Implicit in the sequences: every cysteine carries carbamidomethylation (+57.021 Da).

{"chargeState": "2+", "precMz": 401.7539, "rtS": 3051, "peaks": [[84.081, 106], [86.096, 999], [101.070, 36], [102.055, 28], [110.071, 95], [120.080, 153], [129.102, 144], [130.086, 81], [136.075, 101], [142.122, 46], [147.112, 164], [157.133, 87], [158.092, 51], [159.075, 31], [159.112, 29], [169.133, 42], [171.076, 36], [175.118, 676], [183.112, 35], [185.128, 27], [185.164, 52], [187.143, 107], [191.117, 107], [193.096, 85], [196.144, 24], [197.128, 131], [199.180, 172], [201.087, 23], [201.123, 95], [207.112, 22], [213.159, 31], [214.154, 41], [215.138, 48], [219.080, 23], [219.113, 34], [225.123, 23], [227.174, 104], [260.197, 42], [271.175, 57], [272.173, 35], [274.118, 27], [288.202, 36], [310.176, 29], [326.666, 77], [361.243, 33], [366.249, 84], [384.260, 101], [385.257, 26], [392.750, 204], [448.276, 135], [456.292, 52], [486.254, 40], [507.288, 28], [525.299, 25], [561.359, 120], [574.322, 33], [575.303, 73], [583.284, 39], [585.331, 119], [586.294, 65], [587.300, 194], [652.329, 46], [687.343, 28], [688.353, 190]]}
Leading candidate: QLLSTLK
Confidence: firm
Could also be: none
Mods: none; Molecular formula: C36H67N9O11; Error: -3.4 ppm; Backbone bonds with an ion: 5 of 6; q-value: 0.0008; Neutral mass: 801.493 Da
Interpreted peaks: 84.081 [immonium K-NH3], 86.096 [immonium L/I], 101.070 [a1], 129.102 [y1-H2O], 130.086 [y1-NH3], 147.112 [y1], 214.154 [a2], 225.123 [b2-NH3], 260.197 [y2], 361.243 [y3], 392.750 [precursor-H2O²⁺], 448.276 [y4], 525.299 [b5-H2O], 561.359 [y5]

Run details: Species of origin: Cricetulus griseus. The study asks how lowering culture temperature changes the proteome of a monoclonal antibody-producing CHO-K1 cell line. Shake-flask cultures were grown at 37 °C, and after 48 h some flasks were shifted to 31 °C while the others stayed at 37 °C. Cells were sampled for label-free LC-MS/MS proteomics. Sample details: strain: CHO-K1 (monoclonal antibody producing); material: cells; medium: SFM-II; treatment: temperature shift to 31 °C. Proteolysis: trypsin. The spectra come from Orbitrap Eclipse, and fragmentation was by HCD.